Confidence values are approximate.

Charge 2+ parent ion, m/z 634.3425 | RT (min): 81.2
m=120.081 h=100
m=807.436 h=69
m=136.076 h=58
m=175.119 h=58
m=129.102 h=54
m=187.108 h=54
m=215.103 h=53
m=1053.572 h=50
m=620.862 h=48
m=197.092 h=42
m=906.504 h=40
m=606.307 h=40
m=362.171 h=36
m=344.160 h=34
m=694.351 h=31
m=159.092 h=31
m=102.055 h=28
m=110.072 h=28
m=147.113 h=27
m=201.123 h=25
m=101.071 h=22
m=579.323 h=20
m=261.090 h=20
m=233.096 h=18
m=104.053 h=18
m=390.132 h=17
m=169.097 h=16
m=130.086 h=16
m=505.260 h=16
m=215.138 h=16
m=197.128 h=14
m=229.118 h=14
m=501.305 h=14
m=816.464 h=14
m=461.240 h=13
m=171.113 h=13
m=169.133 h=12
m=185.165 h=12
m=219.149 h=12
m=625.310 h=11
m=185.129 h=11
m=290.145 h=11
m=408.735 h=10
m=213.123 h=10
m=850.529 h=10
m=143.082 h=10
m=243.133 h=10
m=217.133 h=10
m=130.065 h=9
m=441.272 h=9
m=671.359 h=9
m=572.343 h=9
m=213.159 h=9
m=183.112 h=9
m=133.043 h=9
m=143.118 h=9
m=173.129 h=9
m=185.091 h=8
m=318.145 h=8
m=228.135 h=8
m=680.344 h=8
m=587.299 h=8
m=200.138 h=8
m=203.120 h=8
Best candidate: [+26.0157]-STFVLDEFKR
Probability: 80%
Peaks accounted for:
102.055	imm E
120.081	imm F
175.119	y1
185.165	int. VL-CO
187.108	a2
197.092	b2-H2O
201.123	int. LD-CO
213.159	int. VL
215.103	b2
229.118	int. LD
344.160	b3-H2O
362.171	b3
461.240	b4
579.323	y4
694.351	y5
807.436	y6
906.504	y7
1053.572	y8

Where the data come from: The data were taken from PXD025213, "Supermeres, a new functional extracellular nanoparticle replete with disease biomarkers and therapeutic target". Sample species: Homo sapiens. The enzyme used for digestion was trypsin. Fragmentation: HCD; instrument: Q Exactive Plus.